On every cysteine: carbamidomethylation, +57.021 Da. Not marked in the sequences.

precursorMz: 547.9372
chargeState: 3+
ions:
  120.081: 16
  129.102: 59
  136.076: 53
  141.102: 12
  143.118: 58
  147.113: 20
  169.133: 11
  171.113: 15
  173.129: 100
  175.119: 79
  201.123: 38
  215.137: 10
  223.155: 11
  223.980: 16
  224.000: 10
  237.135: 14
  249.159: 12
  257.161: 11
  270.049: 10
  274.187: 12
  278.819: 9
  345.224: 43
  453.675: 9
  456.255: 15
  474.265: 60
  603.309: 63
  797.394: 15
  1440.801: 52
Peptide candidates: {"GIVHFNENQEEAVR": "99%"}
Modifications: none
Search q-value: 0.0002
Order not shown by the fragments: G1-I2, V3-E7, N8-Q9
Peak annotations: 120.081 (imm(F)), 143.118 (a2), 171.113 (b2), 175.119 (y1), 237.135 (int(VH)), 257.161 (y2-NH3), 274.187 (y2), 345.224 (y3), 456.255 (y4-H2O), 474.265 (y4), 603.309 (y5), 797.394 (b7)

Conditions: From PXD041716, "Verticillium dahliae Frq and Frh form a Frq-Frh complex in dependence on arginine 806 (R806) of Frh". Sample organism: Verticillium dahliae JR2. Experimental condition: strain: JR2; material: mycelium; medium: simulated xylem medium; time: 2 days; extract: GFP pull-down eluate. The peptides result from digestion with trypsin. The data come from Q Exactive HF. The software merged each recognised isotope cluster into one peak at charge 1.